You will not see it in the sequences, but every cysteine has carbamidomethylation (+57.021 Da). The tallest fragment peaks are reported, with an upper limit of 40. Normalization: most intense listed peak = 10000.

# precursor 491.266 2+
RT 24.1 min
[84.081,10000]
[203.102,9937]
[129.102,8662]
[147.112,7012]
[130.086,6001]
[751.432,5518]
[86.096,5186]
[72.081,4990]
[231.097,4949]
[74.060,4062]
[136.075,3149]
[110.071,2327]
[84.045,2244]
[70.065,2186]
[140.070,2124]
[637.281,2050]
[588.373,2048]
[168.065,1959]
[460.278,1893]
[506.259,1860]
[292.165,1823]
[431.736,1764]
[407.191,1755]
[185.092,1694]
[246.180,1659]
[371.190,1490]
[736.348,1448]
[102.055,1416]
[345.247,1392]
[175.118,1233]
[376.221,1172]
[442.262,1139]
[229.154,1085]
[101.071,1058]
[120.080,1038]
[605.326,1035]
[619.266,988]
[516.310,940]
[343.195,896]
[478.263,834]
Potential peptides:
  TEYKDVVK (99%)
Formula: C44H72N10O15
Monoisotopic mass: 980.5179 Da
Backbone bonds with an ion: 6 of 7
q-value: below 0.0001
Protein: Amino acid transporter (MEDL_66542, A0A8S3VD63)
Protein's organism: Mytilus edulis
Observed mass: 980.517 Da
Residues the ladder does not order: T1-E2
Assignments: imm(V) at 72.081 | a1 at 74.060 | imm(E-H2O) at 84.045 | imm(K-NH3) at 84.081 | imm(E) at 102.055 | y1-H2O at 129.102 | y1-NH3 at 130.086 | imm(Y) at 136.075 | y1 at 147.112 | a2 at 203.102 | y2-NH3 at 229.154 | b2 at 231.097 | y2 at 246.180 | internal-YK at 292.165 | internal-KDV at 343.195 | y3 at 345.247 | y6++ at 376.221 | internal-YKD at 407.191 | y7-H2O++ at 431.736 | y4-H2O at 442.262 | y4 at 460.278 | internal-YKDV at 506.259 | y5 at 588.373 | b5-H2O at 619.266 | b5 at 637.281 | b6 at 736.348 | y6 at 751.432

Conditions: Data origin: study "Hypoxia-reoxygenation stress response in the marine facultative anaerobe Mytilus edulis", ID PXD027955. The biological material was derived from Mytilus edulis. Sample details: material: digestive gland mitochondria; extract: phosphoprotein enrichment; treatment: normoxic control. Proteins were subjected to digestion with trypsin. The mass spectrometer used for acquisition was Q Exactive.